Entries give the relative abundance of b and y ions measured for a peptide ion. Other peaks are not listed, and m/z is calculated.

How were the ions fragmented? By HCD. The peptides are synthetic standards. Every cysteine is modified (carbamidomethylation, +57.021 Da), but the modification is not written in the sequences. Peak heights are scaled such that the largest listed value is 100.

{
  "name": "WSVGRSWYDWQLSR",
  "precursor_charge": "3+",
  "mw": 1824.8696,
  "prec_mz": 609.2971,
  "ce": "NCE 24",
  "peak_list": [[175.119, 2, "y1"], [252.150, 2, "y4^2+"], [262.151, 6, "y2"], [274.119, 16, "b2"], [345.190, 7, "y5^2+"], [375.235, 21, "y3"], [402.704, 2, "y6^2+"], [484.235, 3, "y7^2+"], [503.294, 24, "y4"], [569.259, 8, "b9^2+"], [662.299, 3, "b10^2+"], [673.342, 2, "b6"], [689.373, 23, "y5"], [727.352, 30, "y11^2+"], [776.886, 73, "y12^2+"], [804.400, 21, "y6"], [820.402, 100, "y13^2+"], [859.421, 2, "b7"], [967.463, 9, "y7"], [1137.511, 3, "b9"]]
}

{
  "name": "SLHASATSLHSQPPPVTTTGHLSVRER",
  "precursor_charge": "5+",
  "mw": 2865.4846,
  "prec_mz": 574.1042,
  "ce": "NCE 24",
  "peak_list": [[175.119, 3, "y1"], [201.123, 11, "b2"], [338.182, 7, "b3"], [352.197, 2, "y9^3+"], [385.879, 7, "y10^3+"], [407.539, 5, "b12^3+"], [419.562, 17, "y11^3+"], [439.890, 23, "b13^3+"], [448.757, 3, "y7^2+"], [472.241, 22, "b14^3+"], [477.267, 17, "y8^2+"], [503.259, 3, "b10^2+"], [504.592, 12, "b15^3+"], [517.286, 6, "y14^3+"], [527.791, 21, "y9^2+"], [537.614, 3, "b16^3+"], [549.637, 13, "y15^3+"], [578.315, 45, "y10^2+"], [610.805, 90, "b12^2+"], [628.839, 100, "y11^2+"], [659.331, 28, "b13^2+"], [668.336, 8, "b7"], [678.373, 16, "y12^2+"], [707.857, 8, "b14^2+"], [726.900, 22, "y13^2+"], [775.426, 4, "y14^2+"], [805.918, 11, "b16^2+"], [1220.602, 3, "b12"]]
}

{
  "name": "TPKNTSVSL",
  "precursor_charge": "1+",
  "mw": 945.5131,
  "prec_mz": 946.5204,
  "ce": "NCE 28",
  "peak_list": [[199.108, 8, "b2"], [327.203, 15, "b3"], [441.246, 17, "b4"], [542.293, 24, "b5"], [629.325, 17, "b6"], [728.394, 100, "b7"], [748.420, 40, "y7"], [815.426, 29, "b8"], [845.473, 8, "y8"]]
}

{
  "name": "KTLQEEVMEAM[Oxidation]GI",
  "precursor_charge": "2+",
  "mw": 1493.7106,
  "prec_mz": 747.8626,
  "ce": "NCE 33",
  "peak_list": [[132.102, 16, "y1"], [189.123, 42, "y2"], [230.150, 8, "b2"], [336.159, 85, "y3"], [343.234, 6, "b3"], [365.193, 5, "b6^2+"], [407.196, 28, "y4"], [414.727, 9, "b7^2+"], [471.293, 11, "b4"], [480.247, 6, "b8^2+"], [544.768, 21, "b9^2+"], [580.287, 7, "b10^2+"], [600.335, 14, "b5"], [667.279, 8, "y6"], [729.378, 42, "b6"], [828.446, 100, "b7"], [959.487, 62, "b8"], [1088.529, 63, "b9"], [1159.566, 46, "b10"], [1363.623, 2, "b12"]]
}

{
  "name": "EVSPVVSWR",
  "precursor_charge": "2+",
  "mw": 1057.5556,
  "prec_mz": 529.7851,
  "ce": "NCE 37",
  "peak_list": [[175.119, 100, "y1"], [229.118, 27, "b2"], [372.214, 16, "y6^2+"], [448.230, 25, "y3"], [547.299, 61, "y4"], [646.367, 27, "y5"], [743.420, 50, "y6"], [830.452, 32, "y7"]]
}

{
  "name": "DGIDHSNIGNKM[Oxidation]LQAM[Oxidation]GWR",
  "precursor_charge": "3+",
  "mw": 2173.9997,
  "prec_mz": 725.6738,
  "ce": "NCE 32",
  "peak_list": [[173.056, 6, "b2"], [175.119, 62, "y1"], [286.140, 26, "b3"], [401.167, 9, "b4"], [418.220, 40, "y3"], [538.226, 42, "b5"], [565.255, 32, "y4"], [576.786, 33, "y9^2+"], [625.258, 40, "b6"], [636.292, 100, "y5"], [649.793, 12, "b12^2+"], [662.318, 26, "y11^2+"], [739.301, 55, "b7"], [764.351, 86, "y6"], [775.882, 11, "y13^2+"], [819.398, 43, "y14^2+"], [852.385, 75, "b8"], [877.435, 90, "y7"], [909.406, 36, "b9"], [945.441, 11, "y16^2+"], [1023.449, 46, "b10"], [1024.470, 67, "y8"], [1151.544, 42, "b11"], [1152.565, 50, "y9"]]
}

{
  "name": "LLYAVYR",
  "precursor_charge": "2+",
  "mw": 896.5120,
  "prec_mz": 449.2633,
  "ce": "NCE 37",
  "peak_list": [[175.119, 51, "y1"], [227.175, 23, "b2"], [336.179, 1, "y5^2+"], [338.182, 16, "y2"], [390.239, 1, "b3"], [437.251, 23, "y3"], [461.276, 1, "b4"], [508.288, 57, "y4"], [671.351, 100, "y5"], [784.435, 17, "y6"]]
}

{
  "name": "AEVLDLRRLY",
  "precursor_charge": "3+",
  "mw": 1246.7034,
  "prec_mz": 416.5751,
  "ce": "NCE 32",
  "peak_list": [[182.081, 3, "y1"], [201.087, 19, "b2"], [295.165, 1, "y2"], [300.155, 2, "b3"], [304.187, 1, "y4^2+"], [360.729, 85, "y5^2+"], [418.243, 8, "y6^2+"], [451.266, 4, "y3"], [474.785, 22, "y7^2+"], [524.319, 100, "y8^2+"], [588.840, 46, "y9^2+"], [720.452, 1, "y5"], [835.478, 1, "y6"]]
}

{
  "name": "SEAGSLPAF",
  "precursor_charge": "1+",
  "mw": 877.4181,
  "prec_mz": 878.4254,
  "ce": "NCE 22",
  "peak_list": [[217.082, 1, "b2"], [237.123, 1, "y2"], [288.119, 2, "b3"], [334.176, 100, "y3"], [345.140, 3, "b4"], [432.173, 5, "b5"], [447.260, 13, "y4"], [534.292, 1, "y5"], [545.257, 58, "b6"], [591.314, 2, "y6"], [642.309, 3, "b7"], [662.351, 7, "y7"], [713.346, 9, "b8"]]
}